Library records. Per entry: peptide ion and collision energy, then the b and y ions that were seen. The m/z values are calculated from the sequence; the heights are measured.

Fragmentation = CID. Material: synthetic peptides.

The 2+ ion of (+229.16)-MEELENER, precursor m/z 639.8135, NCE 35
1. 274.13	3 [y4²⁺]
2. 304.16	3 [y2]
3. 330.67	3 [y5²⁺]
4. 361.21	23 [b1]
5. 395.19	2 [y6²⁺]
6. 418.20	59 [y3]
7. 490.25	46 [b2]
8. 547.25	16 [y4]
9. 619.30	100 [b3]
10. 660.33	54 [y5]
11. 732.38	54 [b4]
12. 789.37	36 [y6]
13. 861.42	100 [b5]
14. 918.42	31 [y7]
15. 975.47	30 [b6]
16. 1104.51	66 [b7]

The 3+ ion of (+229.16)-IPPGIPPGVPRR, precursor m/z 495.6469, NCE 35
1. 175.12	4 [y1]
2. 214.64	1 [y3²⁺]
3. 292.68	1 [y5²⁺]
4. 341.21	11 [y6²⁺]
5. 343.25	13 [b1]
6. 389.74	100 [y7²⁺]
7. 428.27	6 [y3]
8. 440.31	2 [b2]
9. 446.28	1 [y8²⁺]
10. 474.79	12 [y9²⁺]
11. 523.32	2 [y10²⁺]
12. 527.34	1 [y4]
13. 571.84	26 [y11²⁺]
14. 584.36	6 [y5]
15. 594.38	15 [b4]
16. 655.91	4 [b11²⁺]
17. 681.42	13 [y6]
18. 707.47	40 [b5]
19. 778.47	6 [y7]

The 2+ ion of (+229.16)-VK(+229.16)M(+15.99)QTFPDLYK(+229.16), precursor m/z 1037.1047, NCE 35
1. 329.24	3 [b1]
2. 376.28	17 [y1]
3. 539.34	14 [y2]
4. 605.36	1 [b6²⁺]
5. 652.42	100 [y3]
6. 653.88	4 [b7²⁺]
7. 686.50	15 [b2]
8. 711.40	9 [b8²⁺]
9. 767.45	5 [y4]
10. 767.94	5 [b9²⁺]
11. 833.53	5 [b3]
12. 849.47	7 [b10²⁺]
13. 864.50	41 [y5]
14. 872.99	15 [y10²⁺]
15. 961.59	6 [b4]
16. 1011.57	15 [y6]
17. 1062.64	4 [b5]
18. 1112.62	7 [y7]
19. 1209.71	23 [b6]
20. 1240.68	5 [y8]
21. 1306.76	1 [b7]
22. 1387.71	6 [y9]
23. 1421.79	64 [b8]
24. 1534.87	5 [b9]
25. 1697.93	10 [b10]
26. 1744.97	3 [y10]

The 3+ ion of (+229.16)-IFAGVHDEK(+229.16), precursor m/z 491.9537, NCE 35
1. 188.64	1 [y1²⁺]
2. 253.16	13 [y2²⁺]
3. 343.25	7 [b1]
4. 376.28	47 [y1]
5. 379.21	90 [y4²⁺]
6. 427.76	29 [b6²⁺]
7. 428.74	22 [y5²⁺]
8. 457.25	5 [y6²⁺]
9. 485.27	54 [b7²⁺]
10. 505.32	47 [y2]
11. 549.79	18 [b8²⁺]
12. 561.36	6 [b3]
13. 566.30	18 [y8²⁺]
14. 618.38	36 [b4]
15. 620.35	98 [y3]
16. 717.45	100 [b5]
17. 757.40	9 [y4]
18. 856.47	2 [y5]
19. 969.54	1 [b7]

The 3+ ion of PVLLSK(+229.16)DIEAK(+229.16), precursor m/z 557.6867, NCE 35
1. 188.64	1 [y1²⁺]
2. 197.13	13 [b2]
3. 288.68	1 [y3²⁺]
4. 310.21	21 [b3]
5. 345.22	1 [y4²⁺]
6. 376.28	22 [y1]
7. 423.30	12 [b4]
8. 434.30	11 [b6²⁺]
9. 447.31	36 [y2]
10. 491.81	48 [b7²⁺]
11. 510.33	4 [b5]
12. 548.35	44 [b8²⁺]
13. 576.36	100 [y3]
14. 581.37	16 [y6²⁺]
15. 612.87	29 [b9²⁺]
16. 624.88	74 [y7²⁺]
17. 648.39	12 [b10²⁺]
18. 681.42	45 [y8²⁺]
19. 689.44	18 [y4]
20. 737.97	67 [y9²⁺]
21. 787.50	9 [y10²⁺]
22. 804.47	20 [y5]
23. 982.61	2 [b7]

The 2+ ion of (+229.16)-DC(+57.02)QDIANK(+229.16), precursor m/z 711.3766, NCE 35
1. 345.20	16 [b1]
2. 376.28	17 [y1]
3. 490.32	18 [y2]
4. 505.23	7 [b2]
5. 561.36	29 [y3]
6. 633.29	16 [b3]
7. 674.44	86 [y4]
8. 748.31	100 [b4]
9. 789.47	14 [y5]
10. 861.40	22 [b5]
11. 917.53	4 [y6]
12. 932.43	17 [b6]
13. 1046.48	14 [b7]
14. 1077.56	30 [y7]